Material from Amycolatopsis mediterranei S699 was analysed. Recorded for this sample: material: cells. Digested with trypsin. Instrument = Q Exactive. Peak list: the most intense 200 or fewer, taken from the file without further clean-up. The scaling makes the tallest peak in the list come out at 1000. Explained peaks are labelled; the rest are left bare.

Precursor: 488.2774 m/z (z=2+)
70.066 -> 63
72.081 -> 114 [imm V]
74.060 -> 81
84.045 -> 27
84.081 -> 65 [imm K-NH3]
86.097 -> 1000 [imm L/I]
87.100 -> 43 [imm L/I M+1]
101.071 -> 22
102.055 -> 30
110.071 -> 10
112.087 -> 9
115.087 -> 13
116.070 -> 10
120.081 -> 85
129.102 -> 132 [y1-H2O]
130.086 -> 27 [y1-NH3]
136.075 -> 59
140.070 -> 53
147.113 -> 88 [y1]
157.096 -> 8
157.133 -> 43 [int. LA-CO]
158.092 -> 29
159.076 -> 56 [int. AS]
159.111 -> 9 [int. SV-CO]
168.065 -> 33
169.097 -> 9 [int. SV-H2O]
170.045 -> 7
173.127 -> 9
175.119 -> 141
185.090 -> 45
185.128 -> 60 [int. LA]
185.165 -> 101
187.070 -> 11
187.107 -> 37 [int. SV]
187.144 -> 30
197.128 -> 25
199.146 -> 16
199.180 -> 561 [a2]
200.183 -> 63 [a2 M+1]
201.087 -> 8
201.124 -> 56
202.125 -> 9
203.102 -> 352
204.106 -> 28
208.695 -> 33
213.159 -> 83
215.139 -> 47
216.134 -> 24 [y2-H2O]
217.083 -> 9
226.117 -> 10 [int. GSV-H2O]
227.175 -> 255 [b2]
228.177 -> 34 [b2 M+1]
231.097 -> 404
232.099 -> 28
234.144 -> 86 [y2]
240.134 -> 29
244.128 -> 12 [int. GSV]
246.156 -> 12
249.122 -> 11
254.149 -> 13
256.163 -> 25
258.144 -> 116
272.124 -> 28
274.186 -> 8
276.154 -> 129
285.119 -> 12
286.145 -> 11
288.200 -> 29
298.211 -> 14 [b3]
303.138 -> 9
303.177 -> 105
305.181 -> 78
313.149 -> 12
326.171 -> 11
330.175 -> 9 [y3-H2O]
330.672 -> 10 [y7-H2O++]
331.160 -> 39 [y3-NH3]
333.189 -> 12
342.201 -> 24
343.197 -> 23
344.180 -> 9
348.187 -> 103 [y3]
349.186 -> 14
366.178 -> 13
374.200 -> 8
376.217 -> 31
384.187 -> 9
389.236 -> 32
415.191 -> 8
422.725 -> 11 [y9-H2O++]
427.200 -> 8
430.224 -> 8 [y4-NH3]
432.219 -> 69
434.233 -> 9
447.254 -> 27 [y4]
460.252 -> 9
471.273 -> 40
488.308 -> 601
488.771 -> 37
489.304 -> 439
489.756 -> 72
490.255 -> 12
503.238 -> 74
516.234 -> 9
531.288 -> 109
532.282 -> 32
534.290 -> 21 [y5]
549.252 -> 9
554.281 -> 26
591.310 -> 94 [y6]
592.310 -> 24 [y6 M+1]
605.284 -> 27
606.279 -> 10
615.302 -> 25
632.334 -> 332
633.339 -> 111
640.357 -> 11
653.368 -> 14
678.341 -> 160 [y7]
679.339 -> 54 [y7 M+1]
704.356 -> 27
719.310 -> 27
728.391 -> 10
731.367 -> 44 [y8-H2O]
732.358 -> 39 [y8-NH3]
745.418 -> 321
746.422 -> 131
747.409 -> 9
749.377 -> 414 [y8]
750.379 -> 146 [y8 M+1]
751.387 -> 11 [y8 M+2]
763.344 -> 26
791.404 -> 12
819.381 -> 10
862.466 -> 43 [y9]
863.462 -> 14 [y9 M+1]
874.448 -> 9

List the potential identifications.
LLASGSVNSK, probability 99%
Likely interfering peptide: TEITVEQR, 2+, precursor 488.26. Ions: y1 175.12, b2 231.10, y2 303.18, b3 344.18, y3 432.22, y4 531.29, y5 632.33, y6 745.42